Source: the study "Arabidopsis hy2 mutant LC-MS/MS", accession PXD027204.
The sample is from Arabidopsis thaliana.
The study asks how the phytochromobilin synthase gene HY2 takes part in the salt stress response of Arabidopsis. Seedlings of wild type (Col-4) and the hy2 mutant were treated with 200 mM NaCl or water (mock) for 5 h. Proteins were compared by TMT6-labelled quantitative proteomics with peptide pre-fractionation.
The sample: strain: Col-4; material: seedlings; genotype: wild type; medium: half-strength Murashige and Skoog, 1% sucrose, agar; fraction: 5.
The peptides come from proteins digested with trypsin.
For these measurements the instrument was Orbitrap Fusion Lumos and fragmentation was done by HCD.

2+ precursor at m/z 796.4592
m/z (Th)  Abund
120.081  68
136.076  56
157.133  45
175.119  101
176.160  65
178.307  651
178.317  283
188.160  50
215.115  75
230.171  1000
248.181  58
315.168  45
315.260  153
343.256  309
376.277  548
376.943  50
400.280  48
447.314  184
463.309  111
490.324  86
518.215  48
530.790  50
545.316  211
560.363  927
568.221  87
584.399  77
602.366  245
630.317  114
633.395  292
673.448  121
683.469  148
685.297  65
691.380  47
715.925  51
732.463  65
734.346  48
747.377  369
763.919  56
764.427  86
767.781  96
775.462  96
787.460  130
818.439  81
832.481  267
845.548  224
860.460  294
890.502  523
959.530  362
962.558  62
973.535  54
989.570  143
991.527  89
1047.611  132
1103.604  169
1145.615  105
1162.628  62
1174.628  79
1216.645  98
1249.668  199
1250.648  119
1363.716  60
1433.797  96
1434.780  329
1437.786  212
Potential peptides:
1. [TMT6plex]-ISDSDLVWAK[TMT6plex], 0.99
PTMs: a TMT 6/10/11-plex tag on the N-terminus and a TMT 6/10/11-plex tag on K10; Molecular formula: C67[13C]8H120N14[15N]2O21; Mass error: +1.0 ppm; Backbone bonds with an ion: 8 of 9; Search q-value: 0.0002
Labelled peaks: tag ion (230.171), a1 (315.260), b1 (343.256), y1 (376.277), y2 (447.314), b3 (545.316), y3 (633.395), y4 (732.463), b5 (747.377), parent-H2O 2+ (787.460), y5 (845.548), b6 (860.460), b7 (959.530), y7 (1047.611), b8 (1145.615), y8 (1162.628), b9 (1216.645), y9 (1249.668)